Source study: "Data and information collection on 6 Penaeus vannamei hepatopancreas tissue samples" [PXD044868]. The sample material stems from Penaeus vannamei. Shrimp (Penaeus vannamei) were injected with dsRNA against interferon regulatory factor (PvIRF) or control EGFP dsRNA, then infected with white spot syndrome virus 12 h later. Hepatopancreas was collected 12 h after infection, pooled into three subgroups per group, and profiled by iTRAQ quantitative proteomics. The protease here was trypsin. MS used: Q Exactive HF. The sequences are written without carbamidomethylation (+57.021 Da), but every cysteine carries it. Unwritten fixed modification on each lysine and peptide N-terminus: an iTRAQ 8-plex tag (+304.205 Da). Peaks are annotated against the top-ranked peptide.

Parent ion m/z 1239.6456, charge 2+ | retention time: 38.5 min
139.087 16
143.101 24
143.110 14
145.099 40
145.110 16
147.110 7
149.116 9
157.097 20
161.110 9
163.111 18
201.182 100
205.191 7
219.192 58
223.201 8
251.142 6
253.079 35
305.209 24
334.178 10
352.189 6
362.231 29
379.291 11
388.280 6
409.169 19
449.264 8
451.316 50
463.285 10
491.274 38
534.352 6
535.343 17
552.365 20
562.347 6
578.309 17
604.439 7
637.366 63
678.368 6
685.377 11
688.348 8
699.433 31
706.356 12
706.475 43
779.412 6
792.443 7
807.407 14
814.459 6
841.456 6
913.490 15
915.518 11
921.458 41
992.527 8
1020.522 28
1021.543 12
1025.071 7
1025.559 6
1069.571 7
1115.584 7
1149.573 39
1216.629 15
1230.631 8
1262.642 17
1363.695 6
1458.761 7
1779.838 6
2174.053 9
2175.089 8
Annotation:
- 451.316: y1 +K
- 552.365: y2 +T
- 699.433: y3 +F
- 814.459: y4 +D
- 915.518: y5 +T
- 1115.584: y7 +AE
- 1216.629: y8 +T
- 1458.761: y10 +EI
- 779.412: y11^2 +V
- 362.231: b1 +G
- 491.274: b2 +E
- 578.309: b3 +S
- 706.356: b4 +Q
- 807.407: b5 +T
- 921.458: b6 +N
- 1020.522: b7 +V
- 1149.573: b8 +E
- 1262.642: b9 +I
- 1363.695: b10 +T
- 1779.838: b14
- 534.352: y2-H2O
- 535.343: y2-NH3
- 688.348: b4-H2O
- 463.285: a2
- 678.368: a4
- 992.527: a7
- 1230.631: p-H2O^2
- 305.209: whole tag
Match: GESQTNVEITAETDFTK, probability 99%
Formula: C92[13C]14H172N26[15N]2O39 | Mass error: +0.8 ppm | Share of listed intensity explained: 43% | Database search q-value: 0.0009 | Organism: Penaeus vannamei | Measured neutral mass: 2477.277 Da | Order not shown by the fragments: A11-E12